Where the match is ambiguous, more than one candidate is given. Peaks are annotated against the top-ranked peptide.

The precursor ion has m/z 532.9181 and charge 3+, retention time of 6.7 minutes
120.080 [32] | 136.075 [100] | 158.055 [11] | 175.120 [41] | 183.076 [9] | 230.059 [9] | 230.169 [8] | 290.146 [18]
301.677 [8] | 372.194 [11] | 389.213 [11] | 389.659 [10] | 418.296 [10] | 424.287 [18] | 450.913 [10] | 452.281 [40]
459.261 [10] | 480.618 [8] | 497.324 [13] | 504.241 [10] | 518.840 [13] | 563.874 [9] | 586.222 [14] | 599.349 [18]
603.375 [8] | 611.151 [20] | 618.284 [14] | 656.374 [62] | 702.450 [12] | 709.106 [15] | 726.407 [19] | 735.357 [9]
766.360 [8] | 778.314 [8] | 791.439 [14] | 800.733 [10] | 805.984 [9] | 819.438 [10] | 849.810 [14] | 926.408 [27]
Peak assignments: y1 +R at 175.120, y2 +D at 290.146, y3 +V at 389.213, y4 +D at 504.241, y5 +N at 618.284, y6 +C[Carbamidomethyl] at 778.314, y6^2 at 389.659, b1 +[TMTpro]-F at 452.281, b2 +F at 599.349, b3 +G at 656.374, b4 +Y at 819.438, a1 at 424.287, a4 at 791.439, imm F at 120.080, imm Y at 136.075
Match: [TMTpro]-FFGYC[Carbamidomethyl]NDVDR (0.99)
Chemical formula: C65[13C]7H102N16[15N]2O21S | Calculated monoisotopic mass: 1595.7363 Da | Error: -2.4 ppm | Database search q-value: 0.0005 | Protein's organism: Homo sapiens | Stretches of unproven order: none

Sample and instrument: The sample was sourced from Homo sapiens. Sample details: run type: fraction series; material: spinal cord tissue; extract: high-pH reversed-phase peptide fraction; fraction: 86. The proteins had been digested by trypsin. Data were collected with HCD fragmentation on Orbitrap Astral.